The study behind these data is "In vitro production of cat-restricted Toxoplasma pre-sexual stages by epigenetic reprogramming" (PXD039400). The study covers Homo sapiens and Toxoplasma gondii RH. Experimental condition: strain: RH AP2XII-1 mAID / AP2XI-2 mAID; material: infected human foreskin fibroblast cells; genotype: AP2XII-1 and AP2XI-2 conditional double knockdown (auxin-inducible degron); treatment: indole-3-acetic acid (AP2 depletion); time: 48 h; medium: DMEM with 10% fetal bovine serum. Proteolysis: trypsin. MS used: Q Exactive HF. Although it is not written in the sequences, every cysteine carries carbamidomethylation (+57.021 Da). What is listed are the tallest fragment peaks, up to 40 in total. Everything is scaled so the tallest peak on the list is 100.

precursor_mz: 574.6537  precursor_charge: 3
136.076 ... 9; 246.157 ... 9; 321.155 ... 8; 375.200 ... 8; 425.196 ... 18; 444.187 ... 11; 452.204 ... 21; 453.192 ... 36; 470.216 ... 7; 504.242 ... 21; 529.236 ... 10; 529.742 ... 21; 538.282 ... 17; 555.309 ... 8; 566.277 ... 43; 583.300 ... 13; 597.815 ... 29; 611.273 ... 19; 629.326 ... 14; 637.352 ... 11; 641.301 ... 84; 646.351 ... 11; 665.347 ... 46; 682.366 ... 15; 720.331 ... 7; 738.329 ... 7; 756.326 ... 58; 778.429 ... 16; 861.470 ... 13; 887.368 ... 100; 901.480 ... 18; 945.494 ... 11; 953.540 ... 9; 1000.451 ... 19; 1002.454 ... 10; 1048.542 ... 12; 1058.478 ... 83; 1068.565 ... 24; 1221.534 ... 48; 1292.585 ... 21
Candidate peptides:
1) ELAVQIDGEVHSLLAK (low)
Neutral mass: 1720.939 Da
Peak identities: y(9) 953.540, y(10) 1068.565, y(12)-H2O 2+ 646.351, b(6)-NH3 637.352, precursor 2+ 861.470